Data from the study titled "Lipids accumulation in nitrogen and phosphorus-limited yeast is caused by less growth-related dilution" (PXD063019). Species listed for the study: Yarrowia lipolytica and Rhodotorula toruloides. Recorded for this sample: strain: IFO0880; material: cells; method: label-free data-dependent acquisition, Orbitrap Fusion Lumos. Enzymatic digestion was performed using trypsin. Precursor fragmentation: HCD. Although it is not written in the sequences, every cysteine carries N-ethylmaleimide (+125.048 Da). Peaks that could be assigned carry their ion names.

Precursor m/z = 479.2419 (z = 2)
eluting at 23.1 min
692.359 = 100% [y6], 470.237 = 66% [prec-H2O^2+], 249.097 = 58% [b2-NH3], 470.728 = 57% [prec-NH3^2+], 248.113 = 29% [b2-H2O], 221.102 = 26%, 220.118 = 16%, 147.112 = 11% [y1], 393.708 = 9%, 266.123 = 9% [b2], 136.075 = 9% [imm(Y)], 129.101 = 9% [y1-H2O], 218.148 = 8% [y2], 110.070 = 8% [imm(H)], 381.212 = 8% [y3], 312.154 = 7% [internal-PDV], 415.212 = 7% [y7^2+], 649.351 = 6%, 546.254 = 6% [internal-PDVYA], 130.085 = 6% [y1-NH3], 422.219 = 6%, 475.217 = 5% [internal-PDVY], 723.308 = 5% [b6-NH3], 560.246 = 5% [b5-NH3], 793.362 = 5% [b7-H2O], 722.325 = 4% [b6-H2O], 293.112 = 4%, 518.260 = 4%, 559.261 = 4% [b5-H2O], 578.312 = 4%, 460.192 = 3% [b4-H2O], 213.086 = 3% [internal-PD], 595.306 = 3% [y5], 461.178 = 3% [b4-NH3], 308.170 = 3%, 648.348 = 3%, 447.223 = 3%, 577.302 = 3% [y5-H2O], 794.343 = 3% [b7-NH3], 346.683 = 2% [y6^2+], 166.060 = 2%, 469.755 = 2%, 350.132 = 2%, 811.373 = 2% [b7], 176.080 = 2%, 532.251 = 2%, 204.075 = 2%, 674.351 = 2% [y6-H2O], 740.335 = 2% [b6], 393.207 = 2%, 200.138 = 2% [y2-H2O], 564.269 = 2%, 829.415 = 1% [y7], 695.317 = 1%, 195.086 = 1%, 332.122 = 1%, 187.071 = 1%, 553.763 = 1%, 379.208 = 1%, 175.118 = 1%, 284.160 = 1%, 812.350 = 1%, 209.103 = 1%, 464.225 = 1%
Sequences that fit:
1. QHPDVYAK: 99%
Formula: C43H64N12O13; Share of listed intensity explained: 80%; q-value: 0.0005; Precursor neutral mass: 956.469 Da; Peptide ends: one end was not made by the enzyme